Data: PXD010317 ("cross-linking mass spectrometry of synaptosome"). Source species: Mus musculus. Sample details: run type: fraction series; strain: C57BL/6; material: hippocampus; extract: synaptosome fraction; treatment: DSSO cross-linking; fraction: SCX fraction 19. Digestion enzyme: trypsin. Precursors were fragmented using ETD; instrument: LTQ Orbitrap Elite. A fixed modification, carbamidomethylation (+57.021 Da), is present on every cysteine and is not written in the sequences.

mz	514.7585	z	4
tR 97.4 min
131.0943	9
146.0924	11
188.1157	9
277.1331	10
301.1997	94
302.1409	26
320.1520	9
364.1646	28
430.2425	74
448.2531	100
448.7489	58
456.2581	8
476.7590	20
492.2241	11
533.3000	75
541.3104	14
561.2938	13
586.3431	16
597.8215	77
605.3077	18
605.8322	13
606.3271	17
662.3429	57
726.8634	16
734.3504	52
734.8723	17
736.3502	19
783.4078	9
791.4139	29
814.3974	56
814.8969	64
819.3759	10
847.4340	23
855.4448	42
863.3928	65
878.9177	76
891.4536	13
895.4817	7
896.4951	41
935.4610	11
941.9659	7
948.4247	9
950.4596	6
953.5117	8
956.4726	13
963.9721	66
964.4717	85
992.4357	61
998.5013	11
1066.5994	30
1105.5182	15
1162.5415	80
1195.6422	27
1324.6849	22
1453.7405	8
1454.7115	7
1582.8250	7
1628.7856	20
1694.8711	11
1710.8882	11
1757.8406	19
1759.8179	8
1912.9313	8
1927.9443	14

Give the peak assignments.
{"y17": 1927.9443, "z1": 131.0943, "z2": 188.1157, "z3": 301.1997, "z4": 430.2425, "z5": 586.3431, "z8": 895.4817, "z9(2+)": 476.7590, "z10(2+)": 533.3000, "z11(2+)": 597.8215, "z12(2+)": 662.3429, "z13(2+)": 726.8634, "z14(2+)": 783.4078, "z15(2+)": 847.4340, "z17(2+)": 956.4726, "c1": 146.0924, "c2": 277.1331, "c3": 364.1646, "c4": 492.2241, "c5": 605.3077, "c6": 734.3504, "c7": 863.3928, "c8": 992.4357, "c9": 1105.5182, "c10": 1162.5415, "c13(2+)": 736.3502, "c14(2+)": 814.3974, "c15(2+)": 878.9177, "c16(2+)": 935.4610, "c17(2+)": 963.9721, "z8+1": 896.4951, "z9+1": 953.5117, "z10+1": 1066.5994, "z11+1": 1195.6422, "z12+1": 1324.6849, "z15+1": 1694.8711, "c14(2+) 13C": 814.8969, "c17(2+) 13C": 964.4717}

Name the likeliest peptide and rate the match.
QMSQLEEELGTAHRELGK - high, 99%